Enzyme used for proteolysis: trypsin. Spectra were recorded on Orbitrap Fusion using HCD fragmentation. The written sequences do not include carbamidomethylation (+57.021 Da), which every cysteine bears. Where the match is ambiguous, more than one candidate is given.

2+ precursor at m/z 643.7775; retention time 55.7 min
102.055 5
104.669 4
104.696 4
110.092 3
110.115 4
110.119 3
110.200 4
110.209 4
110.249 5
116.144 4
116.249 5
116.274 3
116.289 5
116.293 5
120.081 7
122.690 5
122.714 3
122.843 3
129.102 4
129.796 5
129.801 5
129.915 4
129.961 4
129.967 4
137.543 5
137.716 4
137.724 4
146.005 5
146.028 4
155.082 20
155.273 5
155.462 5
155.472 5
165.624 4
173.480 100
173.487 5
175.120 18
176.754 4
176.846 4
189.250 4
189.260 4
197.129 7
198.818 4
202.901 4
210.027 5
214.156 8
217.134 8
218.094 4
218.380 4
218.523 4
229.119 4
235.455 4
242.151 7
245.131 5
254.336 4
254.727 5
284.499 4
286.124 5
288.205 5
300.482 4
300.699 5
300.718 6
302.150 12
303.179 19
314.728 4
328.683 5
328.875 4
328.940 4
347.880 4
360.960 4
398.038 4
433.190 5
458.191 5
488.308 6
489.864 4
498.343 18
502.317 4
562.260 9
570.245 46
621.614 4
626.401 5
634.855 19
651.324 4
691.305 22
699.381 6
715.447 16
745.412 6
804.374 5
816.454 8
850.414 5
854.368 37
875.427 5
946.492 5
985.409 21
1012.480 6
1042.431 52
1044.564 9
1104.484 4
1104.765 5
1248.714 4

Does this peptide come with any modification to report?
No modification to report.

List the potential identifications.
1) FPGMYESGDGAR, very strong

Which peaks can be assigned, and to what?
imm(E) (102.06); imm(F) (120.08); y1 (175.12); a2 (217.13); b2 (245.13); int(PGM) (286.12); b3 (302.15); y3 (303.18); b4 (433.19); y6 (562.26); y11^2 (570.25); y7 (691.31); y8 (854.37); y9 (985.41); y10 (1042.43)
Looks chimeric with: QLVEAGAEVEIK (2+, m/z 643.35): b2 (242.15); y4 (488.31); y7 (745.41); y8 (816.45); y10 (1044.56)